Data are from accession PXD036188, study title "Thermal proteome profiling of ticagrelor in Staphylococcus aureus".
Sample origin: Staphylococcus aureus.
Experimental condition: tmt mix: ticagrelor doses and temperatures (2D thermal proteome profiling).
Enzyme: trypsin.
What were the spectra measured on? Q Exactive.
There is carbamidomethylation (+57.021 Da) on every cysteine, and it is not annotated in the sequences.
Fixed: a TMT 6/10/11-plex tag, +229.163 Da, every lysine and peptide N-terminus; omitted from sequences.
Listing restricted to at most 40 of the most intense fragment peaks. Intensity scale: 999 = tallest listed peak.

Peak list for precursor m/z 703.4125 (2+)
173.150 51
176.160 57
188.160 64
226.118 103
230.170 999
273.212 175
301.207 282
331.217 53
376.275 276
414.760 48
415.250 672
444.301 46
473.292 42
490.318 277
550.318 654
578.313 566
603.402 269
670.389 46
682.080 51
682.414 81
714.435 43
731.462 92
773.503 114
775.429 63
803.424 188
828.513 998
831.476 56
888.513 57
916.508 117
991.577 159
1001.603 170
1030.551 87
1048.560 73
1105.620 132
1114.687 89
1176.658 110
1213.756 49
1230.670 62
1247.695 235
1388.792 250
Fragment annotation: y1 +K = 376.275; y2 +N = 490.318; y3 +L = 603.402; y4 +Q = 731.462; y5 +P = 828.513; y5(2+) = 414.760; y6 +Y = 991.577; y7 +N = 1105.620; b1 +A = 301.207; b2 +N = 415.250; b3 +Y = 578.313; b5 +PQ = 803.424; b6 +L = 916.508; b7 +N = 1030.551; y2-17 = 473.292; y4-17 = 714.435; a1 = 273.212; a3 = 550.318; a5 = 775.429; a6 = 888.513; int PQ = 226.118; whole tag = 230.170
Plausible peptides:
#1 ANYPQLNK: 99%
PTMs: only the fixed ones
Calculated monoisotopic mass: 1404.8131 Da
Matched intensity: 79%
Backbone bonds with an ion: 7 of 7
Neutral mass: 1404.810 Da
Residues whose order the peaks leave open: none